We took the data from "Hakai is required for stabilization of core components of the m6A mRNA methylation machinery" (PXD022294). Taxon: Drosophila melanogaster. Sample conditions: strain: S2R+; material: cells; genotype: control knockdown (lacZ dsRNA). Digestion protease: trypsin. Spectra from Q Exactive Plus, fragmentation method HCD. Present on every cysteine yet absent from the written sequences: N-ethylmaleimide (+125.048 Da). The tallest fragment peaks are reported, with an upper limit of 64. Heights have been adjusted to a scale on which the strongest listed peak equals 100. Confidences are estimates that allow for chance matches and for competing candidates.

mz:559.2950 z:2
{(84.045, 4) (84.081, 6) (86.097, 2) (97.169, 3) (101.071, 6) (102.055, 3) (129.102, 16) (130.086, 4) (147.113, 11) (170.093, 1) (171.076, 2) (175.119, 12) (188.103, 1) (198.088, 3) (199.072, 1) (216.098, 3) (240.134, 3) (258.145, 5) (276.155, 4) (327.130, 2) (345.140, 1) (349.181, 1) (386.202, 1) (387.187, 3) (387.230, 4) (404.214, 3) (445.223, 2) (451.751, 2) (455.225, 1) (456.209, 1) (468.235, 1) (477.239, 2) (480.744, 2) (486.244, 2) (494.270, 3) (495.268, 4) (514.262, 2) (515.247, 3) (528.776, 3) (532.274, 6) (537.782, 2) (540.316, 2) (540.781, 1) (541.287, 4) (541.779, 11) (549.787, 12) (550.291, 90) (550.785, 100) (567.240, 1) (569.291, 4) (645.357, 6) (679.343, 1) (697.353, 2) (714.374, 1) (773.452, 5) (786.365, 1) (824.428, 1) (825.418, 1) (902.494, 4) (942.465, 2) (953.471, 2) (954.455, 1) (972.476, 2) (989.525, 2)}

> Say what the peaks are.
147.113: y1 +K | 276.155: y2 +E | 404.214: y3 +Q | 532.274: y4 +Q | 645.357: y5 +L | 773.452: y6 +K | 387.230: y6 2+ | 902.494: y7 +E | 451.751: y7 2+ | 989.525: y8 +S | 495.268: y8 2+ | 216.098: b2 +QS | 345.140: b3 +E | 714.374: b6 +KLQ | 486.244: b8 2+ +QE | 129.102: y1-H2O | 130.086: y1-NH3 | 258.145: y2-H2O | 386.202: y3-H2O | 387.187: y3-NH3 | 514.262: y4-H2O | 515.247: y4-NH3 | 198.088: b2-H2O | 199.072: b2-NH3 | 327.130: b3-H2O | 455.225: b4-H2O | 456.209: b4-NH3 | 569.291: b5-NH3 | 697.353: b6-NH3 | 349.181: b6-NH3 2+ | 824.428: b7-H2O | 825.418: b7-NH3 | 953.471: b8-H2O | 954.455: b8-NH3 | 477.239: b8-H2O 2+ | 101.071: a1 | 188.103: a2 | 550.291: precursor-H2O 2+ | 550.785: precursor-NH3 2+ | 84.045: imm(E-H2O) | 84.081: imm(K-NH3) | 86.097: imm(L/I) | 102.055: imm(E)

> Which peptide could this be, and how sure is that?
QSEKLQQEK (high)